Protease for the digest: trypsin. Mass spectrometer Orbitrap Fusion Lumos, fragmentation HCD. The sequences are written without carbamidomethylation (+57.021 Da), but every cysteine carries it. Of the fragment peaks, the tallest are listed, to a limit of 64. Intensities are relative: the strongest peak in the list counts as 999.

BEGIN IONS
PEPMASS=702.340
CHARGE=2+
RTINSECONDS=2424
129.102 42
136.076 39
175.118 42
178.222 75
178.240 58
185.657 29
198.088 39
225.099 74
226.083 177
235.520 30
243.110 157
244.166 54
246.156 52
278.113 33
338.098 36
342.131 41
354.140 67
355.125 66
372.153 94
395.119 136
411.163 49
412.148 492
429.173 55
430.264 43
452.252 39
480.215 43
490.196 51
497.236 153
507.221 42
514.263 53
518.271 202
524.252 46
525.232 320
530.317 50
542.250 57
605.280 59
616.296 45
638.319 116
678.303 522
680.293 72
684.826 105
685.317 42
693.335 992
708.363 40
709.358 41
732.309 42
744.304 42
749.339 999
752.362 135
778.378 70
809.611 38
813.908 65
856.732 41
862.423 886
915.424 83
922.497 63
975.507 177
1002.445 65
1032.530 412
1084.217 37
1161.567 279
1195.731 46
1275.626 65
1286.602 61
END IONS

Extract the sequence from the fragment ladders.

Since the precursor at m/z 702.340 has charge 2+, its neutral mass is 1402.665 Da.

With water plus a proton (19.018) as the starting point, the y ladder from the C-terminus reads:
y1 175.118: +156.100 = R
y2 246.156: +71.038 = A
y ion 518.271: +272.115 = a gap, left open
y ion 678.303: +160.032 = C(+57.02)
y ion 749.339: +71.036 = A
y ion 862.423: +113.084 = L/I
y ion 975.507: +113.084 = L/I
y ion 1032.530: +57.023 = G
y ion 1161.567: +129.037 = E
y ion 1275.626: +114.059 = N
Subtract the last y ion from the whole peptide (MH+): 128.05 = Q

b ions read from the N-terminal end; the starting point is a proton (1.007):
b2 243.110: +242.103 = a gap, perhaps N + Q
b3 372.153: +129.043 = E
b4 429.173: +57.020 = G

Putting the steps together: QNEGLLAC<272.115>AR. This is not a full sequence. Leu and Ile weigh the same, so both are written L.

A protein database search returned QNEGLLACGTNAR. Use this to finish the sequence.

Gap 272.115 -> GTN (272.112)
Whole peptide: calculated 1402.662 Da, measured 1402.665.

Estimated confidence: 0.99
Assigned peaks: 175.118: y1 | 225.099: b2-H2O | 226.083: b2-NH3 | 243.110: b2 | 246.156: y2 | 354.140: b3-H2O | 355.125: b3-NH3 | 372.153: b3 | 411.163: b4-H2O | 412.148: b4-NH3 | 429.173: b4 | 518.271: y5 | 524.252: b5-H2O | 525.232: b5-NH3 | 638.319: y12^2 | 678.303: y6 | 693.335: prec-H2O^2 | 708.363: b7-H2O | 709.358: b7-NH3 | 732.309: y7-NH3 | 749.339: y7 | 862.423: y8 | 975.507: y9 | 1032.530: y10 | 1161.567: y11 | 1275.626: y12